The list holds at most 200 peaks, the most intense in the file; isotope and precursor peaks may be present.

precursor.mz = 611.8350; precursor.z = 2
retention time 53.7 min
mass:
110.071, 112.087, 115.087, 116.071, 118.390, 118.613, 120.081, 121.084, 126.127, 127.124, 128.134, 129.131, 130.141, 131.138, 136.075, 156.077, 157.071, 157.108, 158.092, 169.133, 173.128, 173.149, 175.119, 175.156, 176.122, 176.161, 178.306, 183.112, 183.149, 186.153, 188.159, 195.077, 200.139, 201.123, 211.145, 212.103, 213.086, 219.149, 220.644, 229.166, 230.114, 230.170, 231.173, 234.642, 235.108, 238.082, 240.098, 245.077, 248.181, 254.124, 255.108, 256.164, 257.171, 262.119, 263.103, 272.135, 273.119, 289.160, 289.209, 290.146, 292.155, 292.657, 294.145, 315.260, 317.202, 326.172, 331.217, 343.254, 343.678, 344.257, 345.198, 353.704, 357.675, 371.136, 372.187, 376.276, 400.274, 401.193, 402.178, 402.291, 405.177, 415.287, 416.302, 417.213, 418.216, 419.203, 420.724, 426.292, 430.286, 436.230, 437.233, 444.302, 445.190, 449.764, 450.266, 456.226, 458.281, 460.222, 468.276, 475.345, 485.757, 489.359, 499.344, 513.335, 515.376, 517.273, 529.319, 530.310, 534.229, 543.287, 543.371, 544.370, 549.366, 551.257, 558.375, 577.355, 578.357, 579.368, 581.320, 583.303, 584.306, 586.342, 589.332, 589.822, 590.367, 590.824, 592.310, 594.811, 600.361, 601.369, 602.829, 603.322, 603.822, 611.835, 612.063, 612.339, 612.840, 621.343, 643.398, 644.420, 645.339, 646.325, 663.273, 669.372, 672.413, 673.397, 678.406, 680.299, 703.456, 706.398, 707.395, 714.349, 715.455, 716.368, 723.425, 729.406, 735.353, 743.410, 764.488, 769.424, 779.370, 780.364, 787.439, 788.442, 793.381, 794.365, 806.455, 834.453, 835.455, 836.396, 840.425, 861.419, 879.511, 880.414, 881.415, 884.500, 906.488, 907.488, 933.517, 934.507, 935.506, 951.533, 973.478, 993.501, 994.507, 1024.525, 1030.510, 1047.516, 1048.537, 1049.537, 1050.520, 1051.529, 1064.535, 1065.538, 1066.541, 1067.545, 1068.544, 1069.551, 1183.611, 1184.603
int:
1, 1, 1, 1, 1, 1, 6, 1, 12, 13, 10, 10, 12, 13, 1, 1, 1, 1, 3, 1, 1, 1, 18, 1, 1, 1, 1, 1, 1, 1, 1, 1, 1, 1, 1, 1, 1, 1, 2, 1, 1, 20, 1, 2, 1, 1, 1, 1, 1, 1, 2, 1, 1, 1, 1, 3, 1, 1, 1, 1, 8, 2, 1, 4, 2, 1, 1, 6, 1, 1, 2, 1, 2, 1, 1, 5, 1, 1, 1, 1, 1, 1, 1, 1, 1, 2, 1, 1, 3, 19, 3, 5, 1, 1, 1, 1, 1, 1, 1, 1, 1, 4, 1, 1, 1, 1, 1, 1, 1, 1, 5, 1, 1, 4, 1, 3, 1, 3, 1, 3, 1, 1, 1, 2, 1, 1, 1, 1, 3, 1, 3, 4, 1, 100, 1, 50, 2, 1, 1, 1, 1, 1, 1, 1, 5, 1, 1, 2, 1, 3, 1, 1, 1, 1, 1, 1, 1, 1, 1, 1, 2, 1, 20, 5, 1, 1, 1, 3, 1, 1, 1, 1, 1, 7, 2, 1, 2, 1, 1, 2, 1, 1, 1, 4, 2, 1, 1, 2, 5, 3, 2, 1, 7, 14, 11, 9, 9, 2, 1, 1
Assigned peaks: y1 +R at 175.119, y2 +N at 289.160, y3 +F at 436.230, y4 +D at 551.257, y5 +E at 680.299, y6 +V at 779.370, y7 +T at 880.414, b1 +[TMT6plex]-L at 343.254, b2 +T at 444.302, b3 +V at 543.371, b4 +E at 672.413, b5 +D at 787.439, b6 +F at 934.507, y1-H2O at 157.108, y1-NH3 at 158.092, y2-NH3 at 272.135, y3-NH3 at 419.203, y4-NH3 at 534.229, y5-NH3 at 663.273, b2-H2O at 426.292, b5-H2O at 769.424, a1 at 315.260, a3 at 515.376, a4 at 644.420, precursor-H2O(2+) at 602.829, precursor-NH3(2+) at 603.322, precursor(2+) at 611.835, internal TV-CO at 173.128, internal TV-H2O at 183.112, internal TV at 201.123, internal DF-CO at 235.108, internal ED at 245.077, internal FN at 262.119, internal DF at 263.103, internal TVED at 445.190, imm R-NH3 at 112.087, imm F at 120.081, intact tag at 230.170, reporter ion at 126.127, reporter ion at 127.124, reporter ion at 128.134, reporter ion at 129.131, reporter ion at 130.141, reporter ion at 131.138, imm F isotope at 121.084, y1 isotope at 176.122, intact tag isotope at 231.173, b1 isotope at 344.257, y3 isotope at 437.233, b3 isotope at 544.370, precursor-NH3(2+) isotope at 603.822, precursor(2+) isotope at 612.339, precursor(2+) 2nd isotope at 612.840, b5 isotope at 788.442, y7 isotope at 881.415, b6 isotope at 935.506
Call: [TMT6plex]-LTVEDFNR, probability 99%
Modified residues: a TMT 6/10/11-plex tag on the N-terminus
Molecular formula: C51[13C]4H88N13[15N]O17
Monoisotopic mass: 1221.6556 Da
Precursor error: -0.2 ppm
Intensity explained: 66%
Cleavages seen: 7 of 7
Observed mass: 1221.655 Da
Residues the ladder does not order: none

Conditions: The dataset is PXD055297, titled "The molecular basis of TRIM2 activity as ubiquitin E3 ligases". Species in the dataset: Homo sapiens and Mus musculus. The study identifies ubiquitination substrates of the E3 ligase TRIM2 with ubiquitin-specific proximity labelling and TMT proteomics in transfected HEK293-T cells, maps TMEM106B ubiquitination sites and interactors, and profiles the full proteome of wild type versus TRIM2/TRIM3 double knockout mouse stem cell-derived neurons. Experimental condition: method: TMT isobaric labelling, high pH reversed-phase fractionation, nanoLC-MS/MS DDA; fraction: fraction 10. Peptides were produced with trypsin as the protease. Ions fragmented via HCD.